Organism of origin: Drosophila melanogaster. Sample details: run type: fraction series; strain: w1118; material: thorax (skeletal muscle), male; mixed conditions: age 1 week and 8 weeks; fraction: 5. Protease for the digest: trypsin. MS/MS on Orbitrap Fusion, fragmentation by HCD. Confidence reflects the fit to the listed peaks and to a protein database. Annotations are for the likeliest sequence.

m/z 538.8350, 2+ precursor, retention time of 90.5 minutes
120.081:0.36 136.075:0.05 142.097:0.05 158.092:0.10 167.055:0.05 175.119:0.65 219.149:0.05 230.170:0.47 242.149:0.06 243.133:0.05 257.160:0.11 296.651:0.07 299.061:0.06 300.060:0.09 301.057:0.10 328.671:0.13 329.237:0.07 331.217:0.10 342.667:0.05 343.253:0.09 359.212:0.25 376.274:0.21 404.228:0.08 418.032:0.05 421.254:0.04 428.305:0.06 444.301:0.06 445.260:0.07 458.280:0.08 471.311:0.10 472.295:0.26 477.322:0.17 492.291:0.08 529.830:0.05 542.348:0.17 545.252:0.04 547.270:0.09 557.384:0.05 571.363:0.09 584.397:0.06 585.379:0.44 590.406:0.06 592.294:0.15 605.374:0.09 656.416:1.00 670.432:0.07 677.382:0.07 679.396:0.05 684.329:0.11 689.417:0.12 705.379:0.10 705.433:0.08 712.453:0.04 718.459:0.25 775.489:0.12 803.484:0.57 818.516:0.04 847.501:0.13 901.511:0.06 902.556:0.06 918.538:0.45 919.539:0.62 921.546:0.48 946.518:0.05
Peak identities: 175.119 [y_1 +R]; 421.254 [y_3 +FV]; 492.291 [y_4 +A]; 605.374 [y_5 +L]; 718.459 [y_6 +L]; 359.212 [b_1 +[+229.1629]-E]; 472.295 [b_2 +L]; 585.379 [b_3 +L]; 656.416 [b_4 +A]; 803.484 [b_5 +F]; 902.556 [b_6 +V]; 158.092 [y_1-NH3]; 257.160 [y_2-NH3]; 404.228 [y_3-NH3]; 331.217 [a_1]; 444.301 [a_2]; 557.384 [a_3]; 775.489 [a_5]; 529.830 [p-H2O++]; 120.081 [Imm-F]; 230.170 [tag ion]
Possible peptides: {"[+229.1629]-ELLAFVR": "80%", "[+229.1629]-EILAFVR": "20%"}